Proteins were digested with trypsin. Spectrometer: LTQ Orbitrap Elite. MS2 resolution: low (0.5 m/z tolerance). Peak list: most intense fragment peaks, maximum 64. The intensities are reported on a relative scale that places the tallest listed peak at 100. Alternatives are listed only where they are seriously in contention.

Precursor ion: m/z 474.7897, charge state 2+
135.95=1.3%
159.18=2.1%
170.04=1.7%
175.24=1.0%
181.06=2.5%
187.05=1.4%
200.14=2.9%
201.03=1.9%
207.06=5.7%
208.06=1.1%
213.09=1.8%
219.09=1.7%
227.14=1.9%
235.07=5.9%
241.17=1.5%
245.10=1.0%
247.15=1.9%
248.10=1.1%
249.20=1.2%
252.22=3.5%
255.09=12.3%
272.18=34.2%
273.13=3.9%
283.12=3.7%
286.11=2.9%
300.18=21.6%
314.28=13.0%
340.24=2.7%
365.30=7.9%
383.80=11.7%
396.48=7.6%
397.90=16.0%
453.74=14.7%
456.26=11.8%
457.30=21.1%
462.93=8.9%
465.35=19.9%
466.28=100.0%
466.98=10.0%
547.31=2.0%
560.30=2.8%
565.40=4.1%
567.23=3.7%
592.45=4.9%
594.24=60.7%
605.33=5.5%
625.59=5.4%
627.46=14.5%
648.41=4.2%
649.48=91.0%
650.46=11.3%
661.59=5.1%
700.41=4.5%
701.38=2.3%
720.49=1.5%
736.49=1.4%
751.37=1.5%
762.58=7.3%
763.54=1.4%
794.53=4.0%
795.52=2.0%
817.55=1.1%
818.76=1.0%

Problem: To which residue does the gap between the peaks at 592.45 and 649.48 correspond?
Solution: The difference is 57.03, which corresponds to glycine (G), residue mass 57.02.

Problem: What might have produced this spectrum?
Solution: {"WLGNLLAR(+6.02)": "99%"}

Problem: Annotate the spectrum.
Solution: 466.28 = prec-H2O²⁺; 649.48 = y6; 272.18 = a2; 300.18 = b2; 650.46 = y6 M+1; 365.30 = y3; 762.58 = y7; 592.45 = y5; 567.23 = b5-NH3; 252.22 = y2; 181.06 = y1; 763.54 = y7 M+1

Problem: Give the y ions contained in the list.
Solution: y1, y2, y3, y5, y6 and y7.

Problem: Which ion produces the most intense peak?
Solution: At m/z 466.28 the ion is prec-H2O²⁺, which denotes the whole peptide after loss of water.